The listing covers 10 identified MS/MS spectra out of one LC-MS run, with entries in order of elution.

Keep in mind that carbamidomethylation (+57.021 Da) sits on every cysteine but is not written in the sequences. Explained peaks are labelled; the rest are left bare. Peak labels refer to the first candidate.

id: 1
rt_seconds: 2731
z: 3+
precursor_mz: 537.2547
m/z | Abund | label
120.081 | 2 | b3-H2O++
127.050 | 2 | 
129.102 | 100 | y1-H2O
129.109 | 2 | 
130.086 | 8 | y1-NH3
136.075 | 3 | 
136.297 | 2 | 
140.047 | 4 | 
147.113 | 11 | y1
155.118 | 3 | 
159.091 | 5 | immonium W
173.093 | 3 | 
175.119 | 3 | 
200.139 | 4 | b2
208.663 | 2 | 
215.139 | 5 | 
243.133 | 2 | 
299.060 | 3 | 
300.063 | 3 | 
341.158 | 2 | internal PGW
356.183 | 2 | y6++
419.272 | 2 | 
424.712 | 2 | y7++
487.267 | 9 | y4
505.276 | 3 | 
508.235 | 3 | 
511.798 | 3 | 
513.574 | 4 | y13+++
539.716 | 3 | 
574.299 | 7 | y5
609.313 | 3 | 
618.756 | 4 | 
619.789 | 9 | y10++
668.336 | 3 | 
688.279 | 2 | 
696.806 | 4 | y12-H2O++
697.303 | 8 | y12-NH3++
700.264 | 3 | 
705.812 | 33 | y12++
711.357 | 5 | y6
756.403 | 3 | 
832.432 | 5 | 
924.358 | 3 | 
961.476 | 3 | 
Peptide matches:
1) AKGDFNEHHSPGWK 99%

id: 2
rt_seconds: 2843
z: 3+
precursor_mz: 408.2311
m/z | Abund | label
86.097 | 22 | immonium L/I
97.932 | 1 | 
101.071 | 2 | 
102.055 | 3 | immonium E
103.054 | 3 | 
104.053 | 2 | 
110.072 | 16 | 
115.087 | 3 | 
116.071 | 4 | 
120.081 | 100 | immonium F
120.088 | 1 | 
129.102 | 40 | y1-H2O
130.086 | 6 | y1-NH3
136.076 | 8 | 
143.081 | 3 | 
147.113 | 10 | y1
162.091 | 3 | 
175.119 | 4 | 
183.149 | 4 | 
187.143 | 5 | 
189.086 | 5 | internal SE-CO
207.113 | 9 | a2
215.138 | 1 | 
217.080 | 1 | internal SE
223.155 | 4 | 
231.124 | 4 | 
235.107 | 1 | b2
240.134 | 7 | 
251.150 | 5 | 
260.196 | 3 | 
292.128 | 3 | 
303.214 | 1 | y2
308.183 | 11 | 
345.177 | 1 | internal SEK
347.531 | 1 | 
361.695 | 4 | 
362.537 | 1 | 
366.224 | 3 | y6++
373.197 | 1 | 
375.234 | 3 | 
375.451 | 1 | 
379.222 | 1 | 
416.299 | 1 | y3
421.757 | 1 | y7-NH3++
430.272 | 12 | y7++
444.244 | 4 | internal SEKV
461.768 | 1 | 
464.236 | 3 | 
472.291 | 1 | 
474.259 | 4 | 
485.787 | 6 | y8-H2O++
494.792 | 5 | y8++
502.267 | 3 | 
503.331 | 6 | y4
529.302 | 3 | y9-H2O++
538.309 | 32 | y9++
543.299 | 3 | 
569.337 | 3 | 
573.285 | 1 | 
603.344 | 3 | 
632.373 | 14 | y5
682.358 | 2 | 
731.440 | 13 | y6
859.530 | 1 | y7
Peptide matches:
1) FSEKVESLRK 99%

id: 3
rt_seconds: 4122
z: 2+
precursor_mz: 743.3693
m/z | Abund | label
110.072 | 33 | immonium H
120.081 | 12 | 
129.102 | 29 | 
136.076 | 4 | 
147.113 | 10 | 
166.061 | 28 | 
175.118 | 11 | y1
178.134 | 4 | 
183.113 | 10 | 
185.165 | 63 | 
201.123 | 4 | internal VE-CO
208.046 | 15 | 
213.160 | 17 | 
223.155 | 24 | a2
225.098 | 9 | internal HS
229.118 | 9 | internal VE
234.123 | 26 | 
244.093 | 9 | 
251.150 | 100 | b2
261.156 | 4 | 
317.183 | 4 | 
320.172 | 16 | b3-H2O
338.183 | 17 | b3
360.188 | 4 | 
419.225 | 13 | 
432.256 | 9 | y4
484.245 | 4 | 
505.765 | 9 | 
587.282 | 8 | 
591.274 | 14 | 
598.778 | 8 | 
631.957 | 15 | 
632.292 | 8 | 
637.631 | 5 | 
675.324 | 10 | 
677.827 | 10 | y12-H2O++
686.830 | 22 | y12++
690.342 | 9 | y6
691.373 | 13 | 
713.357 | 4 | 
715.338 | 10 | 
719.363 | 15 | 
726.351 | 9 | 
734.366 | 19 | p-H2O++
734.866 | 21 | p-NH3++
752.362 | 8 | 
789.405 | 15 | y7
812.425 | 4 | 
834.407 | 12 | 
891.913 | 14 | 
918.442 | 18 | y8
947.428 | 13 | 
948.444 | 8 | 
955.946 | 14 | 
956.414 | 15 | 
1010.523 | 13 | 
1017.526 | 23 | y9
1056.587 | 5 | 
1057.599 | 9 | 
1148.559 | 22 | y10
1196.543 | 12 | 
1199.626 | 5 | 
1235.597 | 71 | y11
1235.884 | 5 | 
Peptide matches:
1) LHSMVEVEELGSR 99%

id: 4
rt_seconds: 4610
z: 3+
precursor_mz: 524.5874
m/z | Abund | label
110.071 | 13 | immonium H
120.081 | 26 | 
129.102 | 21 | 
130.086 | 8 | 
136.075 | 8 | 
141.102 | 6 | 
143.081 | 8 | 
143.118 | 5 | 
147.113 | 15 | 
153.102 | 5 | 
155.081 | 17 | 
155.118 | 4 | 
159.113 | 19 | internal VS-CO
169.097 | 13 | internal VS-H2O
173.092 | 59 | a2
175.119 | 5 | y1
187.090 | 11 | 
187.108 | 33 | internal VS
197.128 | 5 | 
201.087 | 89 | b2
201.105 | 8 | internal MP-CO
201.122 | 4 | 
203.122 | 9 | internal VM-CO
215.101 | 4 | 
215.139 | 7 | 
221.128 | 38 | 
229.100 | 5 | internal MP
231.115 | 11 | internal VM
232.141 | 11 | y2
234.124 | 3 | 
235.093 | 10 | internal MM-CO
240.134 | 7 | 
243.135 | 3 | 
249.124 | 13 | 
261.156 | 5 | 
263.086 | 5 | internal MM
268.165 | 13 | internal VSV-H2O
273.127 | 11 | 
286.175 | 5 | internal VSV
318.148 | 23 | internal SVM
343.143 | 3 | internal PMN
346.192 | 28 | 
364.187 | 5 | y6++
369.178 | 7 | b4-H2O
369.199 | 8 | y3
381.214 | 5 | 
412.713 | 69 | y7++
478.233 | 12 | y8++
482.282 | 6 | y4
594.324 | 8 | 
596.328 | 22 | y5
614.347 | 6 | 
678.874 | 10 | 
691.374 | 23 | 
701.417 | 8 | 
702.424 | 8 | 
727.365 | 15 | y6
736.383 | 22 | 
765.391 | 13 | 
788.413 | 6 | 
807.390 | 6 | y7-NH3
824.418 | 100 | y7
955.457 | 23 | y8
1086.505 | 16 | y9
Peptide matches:
1) AEVSVMMPMNIHGR 99%
Another precursor seems to contribute: ELHQSLGIPAAASFK, charge 3, m/z 523.62; its peaks: 147.113 [y1]; 243.135 [b2]; 381.214 [y3]; 594.324 [y6]; 691.374 [y7]; 765.391 [b7]

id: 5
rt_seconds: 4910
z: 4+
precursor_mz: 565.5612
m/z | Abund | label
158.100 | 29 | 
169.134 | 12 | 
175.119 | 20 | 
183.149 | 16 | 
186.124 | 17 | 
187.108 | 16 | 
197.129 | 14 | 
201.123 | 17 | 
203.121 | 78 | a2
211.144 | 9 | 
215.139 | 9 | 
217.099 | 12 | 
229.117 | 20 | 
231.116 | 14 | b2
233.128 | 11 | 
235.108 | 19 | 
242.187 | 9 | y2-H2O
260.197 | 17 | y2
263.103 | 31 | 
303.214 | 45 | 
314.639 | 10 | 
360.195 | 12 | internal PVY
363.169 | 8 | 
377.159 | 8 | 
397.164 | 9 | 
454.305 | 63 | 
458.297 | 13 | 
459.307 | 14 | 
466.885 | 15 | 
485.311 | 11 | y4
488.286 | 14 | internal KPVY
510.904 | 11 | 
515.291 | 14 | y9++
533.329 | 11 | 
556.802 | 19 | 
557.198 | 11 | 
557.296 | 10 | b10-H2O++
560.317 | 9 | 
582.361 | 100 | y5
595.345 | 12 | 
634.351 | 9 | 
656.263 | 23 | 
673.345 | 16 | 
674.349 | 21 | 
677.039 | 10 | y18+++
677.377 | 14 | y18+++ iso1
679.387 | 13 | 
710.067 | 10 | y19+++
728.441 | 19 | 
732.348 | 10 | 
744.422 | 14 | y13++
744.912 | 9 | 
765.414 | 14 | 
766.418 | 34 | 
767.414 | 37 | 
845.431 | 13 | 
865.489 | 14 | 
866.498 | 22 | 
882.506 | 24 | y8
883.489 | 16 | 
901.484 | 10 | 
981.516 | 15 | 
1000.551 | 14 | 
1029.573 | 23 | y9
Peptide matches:
1) MVENGIKPVYVFDGKPPQLK 90%

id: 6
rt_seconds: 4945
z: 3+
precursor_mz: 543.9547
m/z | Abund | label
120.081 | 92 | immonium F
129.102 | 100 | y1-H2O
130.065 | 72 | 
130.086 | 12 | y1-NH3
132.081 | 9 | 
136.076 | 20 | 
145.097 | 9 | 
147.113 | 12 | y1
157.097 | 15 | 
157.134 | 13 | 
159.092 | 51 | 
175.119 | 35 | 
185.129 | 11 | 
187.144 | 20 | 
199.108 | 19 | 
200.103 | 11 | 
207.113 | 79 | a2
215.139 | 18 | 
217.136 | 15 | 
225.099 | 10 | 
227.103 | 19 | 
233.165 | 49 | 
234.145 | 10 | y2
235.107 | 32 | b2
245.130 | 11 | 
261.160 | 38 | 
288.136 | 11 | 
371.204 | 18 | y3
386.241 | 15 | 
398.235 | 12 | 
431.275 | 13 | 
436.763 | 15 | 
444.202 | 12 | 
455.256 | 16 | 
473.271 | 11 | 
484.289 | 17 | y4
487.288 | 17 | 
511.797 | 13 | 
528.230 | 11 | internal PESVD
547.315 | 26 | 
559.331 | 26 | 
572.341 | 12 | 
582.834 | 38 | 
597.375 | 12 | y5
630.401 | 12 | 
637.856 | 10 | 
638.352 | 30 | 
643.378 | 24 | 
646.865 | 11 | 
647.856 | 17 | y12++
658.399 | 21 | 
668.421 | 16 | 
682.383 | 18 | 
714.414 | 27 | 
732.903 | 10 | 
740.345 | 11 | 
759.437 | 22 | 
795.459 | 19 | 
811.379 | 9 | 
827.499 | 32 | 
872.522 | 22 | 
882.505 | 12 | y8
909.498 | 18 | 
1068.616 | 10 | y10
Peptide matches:
1) SFTPESVDVAIIHSK 99%

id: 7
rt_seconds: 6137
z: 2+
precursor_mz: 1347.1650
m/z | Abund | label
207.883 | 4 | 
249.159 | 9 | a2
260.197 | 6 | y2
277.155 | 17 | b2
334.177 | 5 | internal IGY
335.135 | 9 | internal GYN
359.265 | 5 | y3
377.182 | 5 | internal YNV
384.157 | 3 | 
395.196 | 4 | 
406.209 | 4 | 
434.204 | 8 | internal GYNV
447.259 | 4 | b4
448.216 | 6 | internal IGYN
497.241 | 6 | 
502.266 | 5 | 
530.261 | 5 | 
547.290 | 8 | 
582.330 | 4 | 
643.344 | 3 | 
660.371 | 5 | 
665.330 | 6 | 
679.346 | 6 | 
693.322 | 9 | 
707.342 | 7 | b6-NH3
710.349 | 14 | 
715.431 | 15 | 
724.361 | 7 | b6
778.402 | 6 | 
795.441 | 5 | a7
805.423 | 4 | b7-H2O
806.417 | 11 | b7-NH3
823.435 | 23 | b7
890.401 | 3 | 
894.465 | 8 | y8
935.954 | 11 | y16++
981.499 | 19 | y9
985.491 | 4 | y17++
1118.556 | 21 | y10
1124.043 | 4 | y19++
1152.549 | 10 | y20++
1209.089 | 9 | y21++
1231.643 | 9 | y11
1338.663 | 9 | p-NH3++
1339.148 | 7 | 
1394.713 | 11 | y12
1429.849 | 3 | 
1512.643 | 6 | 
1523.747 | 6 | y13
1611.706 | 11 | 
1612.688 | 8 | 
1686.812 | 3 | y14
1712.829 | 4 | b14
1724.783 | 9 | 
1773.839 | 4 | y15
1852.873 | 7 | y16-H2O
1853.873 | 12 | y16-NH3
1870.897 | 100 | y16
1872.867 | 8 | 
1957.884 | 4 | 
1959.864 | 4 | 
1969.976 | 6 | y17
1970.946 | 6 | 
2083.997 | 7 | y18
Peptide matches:
1) YLIGYNVPSYEYLHSSGNNYVLK 99%

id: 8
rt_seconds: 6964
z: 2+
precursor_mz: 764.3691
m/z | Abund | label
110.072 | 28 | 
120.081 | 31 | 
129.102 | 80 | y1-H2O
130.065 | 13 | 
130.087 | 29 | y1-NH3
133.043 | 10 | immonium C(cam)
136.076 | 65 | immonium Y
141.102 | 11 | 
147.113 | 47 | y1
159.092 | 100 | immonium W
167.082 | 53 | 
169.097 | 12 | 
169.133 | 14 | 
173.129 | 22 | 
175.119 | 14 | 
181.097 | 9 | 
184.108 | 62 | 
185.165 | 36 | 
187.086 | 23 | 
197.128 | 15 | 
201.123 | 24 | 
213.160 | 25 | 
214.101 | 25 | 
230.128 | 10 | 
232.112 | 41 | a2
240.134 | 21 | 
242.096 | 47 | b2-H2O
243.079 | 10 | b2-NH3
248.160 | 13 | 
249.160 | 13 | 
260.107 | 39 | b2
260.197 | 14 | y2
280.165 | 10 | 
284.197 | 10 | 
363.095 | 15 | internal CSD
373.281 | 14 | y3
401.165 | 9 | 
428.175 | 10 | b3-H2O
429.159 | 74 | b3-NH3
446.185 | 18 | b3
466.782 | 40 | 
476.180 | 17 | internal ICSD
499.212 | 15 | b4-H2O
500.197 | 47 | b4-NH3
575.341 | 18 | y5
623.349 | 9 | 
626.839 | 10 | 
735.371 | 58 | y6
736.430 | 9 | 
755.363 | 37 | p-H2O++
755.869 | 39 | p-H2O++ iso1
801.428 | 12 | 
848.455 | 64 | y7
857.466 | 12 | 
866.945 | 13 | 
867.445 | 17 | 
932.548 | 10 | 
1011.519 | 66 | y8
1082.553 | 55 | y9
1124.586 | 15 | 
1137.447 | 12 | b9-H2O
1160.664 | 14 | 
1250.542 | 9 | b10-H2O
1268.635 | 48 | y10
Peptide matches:
1) QMWAYICSDLLK 99%

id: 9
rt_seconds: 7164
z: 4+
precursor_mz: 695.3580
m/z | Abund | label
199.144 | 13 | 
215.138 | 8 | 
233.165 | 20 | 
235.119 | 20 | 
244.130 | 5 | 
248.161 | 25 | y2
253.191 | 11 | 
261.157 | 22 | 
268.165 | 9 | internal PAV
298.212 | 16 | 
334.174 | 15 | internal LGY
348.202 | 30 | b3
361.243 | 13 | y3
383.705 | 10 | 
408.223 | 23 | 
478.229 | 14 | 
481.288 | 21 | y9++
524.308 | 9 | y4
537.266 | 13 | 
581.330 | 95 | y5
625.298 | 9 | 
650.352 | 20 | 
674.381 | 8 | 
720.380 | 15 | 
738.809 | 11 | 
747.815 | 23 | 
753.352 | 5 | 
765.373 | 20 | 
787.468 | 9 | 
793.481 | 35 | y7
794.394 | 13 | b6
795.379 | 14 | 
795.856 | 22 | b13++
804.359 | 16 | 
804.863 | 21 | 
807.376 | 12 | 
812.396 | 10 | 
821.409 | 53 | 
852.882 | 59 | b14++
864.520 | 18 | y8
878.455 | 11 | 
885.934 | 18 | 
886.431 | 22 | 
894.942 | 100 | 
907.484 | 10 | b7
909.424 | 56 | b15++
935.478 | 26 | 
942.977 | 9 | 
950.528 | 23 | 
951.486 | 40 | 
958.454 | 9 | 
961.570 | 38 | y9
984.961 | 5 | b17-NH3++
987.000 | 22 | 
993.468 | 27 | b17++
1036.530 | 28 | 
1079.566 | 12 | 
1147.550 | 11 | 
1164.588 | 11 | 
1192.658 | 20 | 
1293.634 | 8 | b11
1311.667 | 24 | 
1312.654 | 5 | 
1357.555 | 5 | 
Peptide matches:
1) LPHPWYIAEDAHCNLPAVLGYLTK 99%

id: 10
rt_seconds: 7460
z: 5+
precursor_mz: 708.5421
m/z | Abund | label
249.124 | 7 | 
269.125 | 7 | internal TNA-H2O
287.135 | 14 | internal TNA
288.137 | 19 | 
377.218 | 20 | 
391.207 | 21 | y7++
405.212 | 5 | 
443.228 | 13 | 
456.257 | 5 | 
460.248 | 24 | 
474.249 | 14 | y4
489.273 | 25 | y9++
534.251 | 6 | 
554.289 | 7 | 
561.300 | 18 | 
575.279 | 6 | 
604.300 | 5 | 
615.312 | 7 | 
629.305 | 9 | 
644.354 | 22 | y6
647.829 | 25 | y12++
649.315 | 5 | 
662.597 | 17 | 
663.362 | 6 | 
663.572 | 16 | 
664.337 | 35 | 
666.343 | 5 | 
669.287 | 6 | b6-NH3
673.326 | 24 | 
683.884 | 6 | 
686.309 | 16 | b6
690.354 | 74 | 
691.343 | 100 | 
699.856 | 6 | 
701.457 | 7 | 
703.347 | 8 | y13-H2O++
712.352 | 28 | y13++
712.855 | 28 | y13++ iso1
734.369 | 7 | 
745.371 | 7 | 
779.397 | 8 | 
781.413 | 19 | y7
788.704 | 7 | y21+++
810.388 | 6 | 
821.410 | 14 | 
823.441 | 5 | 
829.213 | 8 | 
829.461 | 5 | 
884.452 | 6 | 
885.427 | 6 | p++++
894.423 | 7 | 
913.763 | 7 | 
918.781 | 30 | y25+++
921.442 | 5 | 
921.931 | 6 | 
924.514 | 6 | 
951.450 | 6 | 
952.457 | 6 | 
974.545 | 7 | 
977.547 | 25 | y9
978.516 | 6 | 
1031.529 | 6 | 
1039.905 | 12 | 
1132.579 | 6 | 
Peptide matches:
1) TEVNNQVGSFVWSHLTNAMESTEPVHGLPMAR 90%

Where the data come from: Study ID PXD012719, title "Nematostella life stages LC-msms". The sample analysed here came from Nematostella vectensis. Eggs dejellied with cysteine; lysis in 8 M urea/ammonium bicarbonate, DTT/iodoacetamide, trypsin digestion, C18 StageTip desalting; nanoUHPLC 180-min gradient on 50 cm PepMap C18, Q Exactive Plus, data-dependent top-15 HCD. Protease for the digest: trypsin. Method used for fragmentation: HCD.